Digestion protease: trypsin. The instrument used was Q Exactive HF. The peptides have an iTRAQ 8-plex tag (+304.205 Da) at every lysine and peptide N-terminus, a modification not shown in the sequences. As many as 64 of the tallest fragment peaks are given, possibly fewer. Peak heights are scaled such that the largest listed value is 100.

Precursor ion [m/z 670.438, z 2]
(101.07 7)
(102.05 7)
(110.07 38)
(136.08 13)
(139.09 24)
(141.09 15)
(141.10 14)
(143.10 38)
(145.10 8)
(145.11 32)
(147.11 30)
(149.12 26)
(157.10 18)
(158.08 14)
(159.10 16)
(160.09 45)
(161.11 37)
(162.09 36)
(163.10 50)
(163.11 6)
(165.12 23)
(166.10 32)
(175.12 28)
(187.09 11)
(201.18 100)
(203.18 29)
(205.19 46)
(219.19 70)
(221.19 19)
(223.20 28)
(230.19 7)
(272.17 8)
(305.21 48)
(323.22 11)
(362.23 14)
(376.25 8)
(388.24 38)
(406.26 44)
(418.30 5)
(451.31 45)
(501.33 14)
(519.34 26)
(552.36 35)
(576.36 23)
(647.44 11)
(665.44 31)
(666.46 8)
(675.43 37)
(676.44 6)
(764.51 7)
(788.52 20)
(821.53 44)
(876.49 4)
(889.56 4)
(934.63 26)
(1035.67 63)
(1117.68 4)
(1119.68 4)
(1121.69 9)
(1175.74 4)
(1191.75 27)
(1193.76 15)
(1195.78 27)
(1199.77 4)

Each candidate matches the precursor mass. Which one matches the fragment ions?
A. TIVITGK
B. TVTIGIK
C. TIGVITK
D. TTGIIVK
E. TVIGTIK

C (TIGVITK). b and y ions matched to peaks: 6 for A, 4 for B, 12 for C, 4 for D and 6 for E.

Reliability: confident, 99%
Fragment assignments:
* 451.31 = y_1
* 552.36 = y_2
* 665.44 = y_3
* 764.51 = y_4
* 821.53 = y_5
* 934.63 = y_6
* 406.26 = b_1
* 519.34 = b_2
* 576.36 = b_3
* 675.43 = b_4
* 788.52 = b_5
* 889.56 = b_6
* 647.44 = y_3-H2O
* 501.33 = b_2-H2O
* 305.21 = whole tag